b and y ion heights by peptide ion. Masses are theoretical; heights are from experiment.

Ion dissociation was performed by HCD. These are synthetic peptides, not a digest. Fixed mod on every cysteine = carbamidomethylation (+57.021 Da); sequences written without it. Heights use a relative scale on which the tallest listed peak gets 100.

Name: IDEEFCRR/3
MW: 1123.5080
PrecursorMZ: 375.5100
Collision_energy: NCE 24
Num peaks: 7
175.119 2 y1
229.118 2 b2
319.663 3 y4^2+
384.185 5 y5^2+
448.706 29 y6^2+
475.705 1 b7^2+
506.219 100 y7^2+

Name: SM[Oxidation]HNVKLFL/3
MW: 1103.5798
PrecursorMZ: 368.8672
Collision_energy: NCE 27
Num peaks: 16
132.102 100 y1
235.075 9 b2
243.592 4 b4^2+
279.170 17 y2
357.174 14 b6^2+
372.134 17 b3
413.716 29 b7^2+
435.763 11 y7^2+
486.177 30 b4
487.250 15 b8^2+
509.281 8 y8^2+
520.349 19 y4
585.245 58 b5
713.340 13 b6
733.461 4 y6
826.424 9 b7

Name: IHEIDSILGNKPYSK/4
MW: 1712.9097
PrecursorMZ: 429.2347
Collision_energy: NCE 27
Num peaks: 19
147.113 13 y1
199.108 4 y3^2+
234.145 6 y2
251.150 13 b2
302.840 14 y8^3+
368.703 9 y6^2+
380.193 15 b3
397.208 66 y3
397.214 66 y7^2+
453.756 100 y8^2+
493.277 6 b4
494.261 25 y4
494.265 25 b13^3+
510.298 4 y9^2+
608.304 10 b5
622.356 7 y5
695.336 36 b6
793.420 10 y7
808.420 8 b7

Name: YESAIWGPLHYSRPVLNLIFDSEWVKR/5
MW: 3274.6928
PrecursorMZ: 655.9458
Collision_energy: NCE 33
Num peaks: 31
175.119 33 y1
293.113 81 b2
294.684 13 y4^2+
303.214 16 y2
380.145 14 b3
402.282 24 y3
402.722 28 y6^2+
451.182 5 b4
460.235 10 y7^2+
533.769 34 y8^2+
588.362 48 y4
590.311 6 y9^2+
653.699 7 y16^3+
703.875 5 y11^2+
708.053 9 y17^3+
717.404 17 y5
753.739 26 y18^3+
804.436 48 y6
809.951 7 y13^2+
842.792 65 y21^3+
904.818 80 y22^3+
919.463 42 y7
942.513 8 y23^3+
966.192 6 y24^3+
980.044 9 y16^2+
1061.576 26 y17^2+
1066.532 100 y8
1130.105 15 y18^2+
1179.616 17 y9
1186.647 7 y19^2+
1263.684 6 y21^2+

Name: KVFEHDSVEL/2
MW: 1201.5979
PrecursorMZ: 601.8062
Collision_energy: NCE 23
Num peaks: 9
132.102 6 y1
261.145 8 y2
471.738 11 b8^2+
536.259 100 b9^2+
699.331 6 y6
942.468 36 b8
975.442 10 y8
1071.510 9 b9
1074.510 10 y9

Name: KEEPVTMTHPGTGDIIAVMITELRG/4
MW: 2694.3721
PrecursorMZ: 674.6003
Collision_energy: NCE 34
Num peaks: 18
232.140 5 y2
345.224 23 y3
387.187 13 b3
474.267 21 y4
575.315 81 y5
688.399 63 y6
740.840 73 b14^2+
784.392 4 b22^3+
797.383 100 b15^2+
815.397 5 b7
819.439 56 y7
853.925 35 b16^2+
889.443 65 b17^2+
918.508 21 y8
938.977 18 b18^2+
989.545 14 y9
1004.498 6 b19^2+
1053.503 8 b9

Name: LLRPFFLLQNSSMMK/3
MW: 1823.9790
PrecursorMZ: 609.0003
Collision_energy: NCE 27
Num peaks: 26
147.113 8 y1
227.175 3 b2
278.153 10 y2
383.277 7 b3
387.737 13 b6^2+
409.194 4 y3
413.183 6 y7^2+
444.279 26 b7^2+
469.725 8 y8^2+
496.226 8 y4
500.821 14 b8^2+
526.267 3 y9^2+
564.850 4 b9^2+
583.258 17 y5
621.872 3 b10^2+
627.398 13 b5
697.301 56 y6
774.466 70 b6
799.913 6 y13^2+
825.359 67 y7
856.455 2 y14^2+
887.550 100 b7
938.443 31 y8
1000.634 20 b8
1051.527 5 y9
1128.693 2 b9

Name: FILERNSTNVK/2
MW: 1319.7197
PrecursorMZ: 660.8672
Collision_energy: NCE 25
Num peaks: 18
147.113 73 y1
246.181 39 y2
261.160 46 b2
360.224 15 y3
481.259 8 b8^2+
530.791 37 y9^2+
538.280 39 b9^2+
548.304 11 y5
587.333 15 y10^2+
587.814 22 b10^2+
662.347 12 y6
818.448 18 y7
860.462 10 b7
947.490 14 y8
961.510 19 b8
1060.575 44 y9
1075.553 78 b9
1174.621 100 b10

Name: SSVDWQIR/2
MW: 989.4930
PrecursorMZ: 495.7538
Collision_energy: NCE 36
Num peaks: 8
175.071 24 b2
175.119 46 y1
288.203 13 y2
416.262 17 y3
602.341 82 y4
717.368 100 y5
816.436 30 y6
903.468 8 y7

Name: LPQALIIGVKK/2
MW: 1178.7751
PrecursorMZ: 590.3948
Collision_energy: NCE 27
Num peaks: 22
147.113 4 y1
211.144 6 b2
275.208 4 y2
339.203 3 b3
374.276 1 y3
410.240 6 b4
421.297 1 y8^2+
431.298 5 y4
485.326 9 y9^2+
523.324 6 b5
533.853 100 y10^2+
544.382 6 y5
636.408 5 b6
657.466 7 y6
749.492 2 b7
770.550 7 y7
806.513 1 b8
841.587 12 y8
905.582 3 b9
969.646 12 y9
1033.677 1 b10
1066.698 2 y10

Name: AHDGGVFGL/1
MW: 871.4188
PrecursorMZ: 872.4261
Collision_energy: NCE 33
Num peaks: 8
209.103 76 b2
324.130 54 b3
336.192 12 y3
381.152 11 b4
438.173 68 b5
537.242 100 b6
684.310 39 b7
801.389 16 y8

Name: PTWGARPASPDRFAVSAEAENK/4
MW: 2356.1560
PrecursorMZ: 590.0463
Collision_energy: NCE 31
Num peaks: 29
147.113 17 y1
199.108 26 b2
261.156 26 y2
335.177 4 b6^2+
390.198 3 y3
566.290 3 b16^3+
611.315 8 y11^2+
632.983 5 b18^3+
639.326 3 y18^3+
658.333 33 y19^3+
717.355 2 y13^2+
720.359 100 y20^3+
720.363 100 b13^2+
754.042 90 y21^3+
755.881 1 b14^2+
760.871 2 y14^2+
796.389 2 y15^2+
805.415 2 b15^2+
837.437 2 b8
844.916 6 y16^2+
847.416 2 y8
848.931 3 b16^2+
884.450 6 b17^2+
948.971 12 b18^2+
958.485 2 y18^2+
984.490 6 b19^2+
986.995 4 y19^2+
1049.011 4 b20^2+
1065.521 3 y10

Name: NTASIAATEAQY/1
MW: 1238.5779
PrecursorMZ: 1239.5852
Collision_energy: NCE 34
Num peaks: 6
216.098 100 b2
287.135 45 b3
310.140 13 y2
374.167 46 b4
487.251 8 b5
558.288 24 b6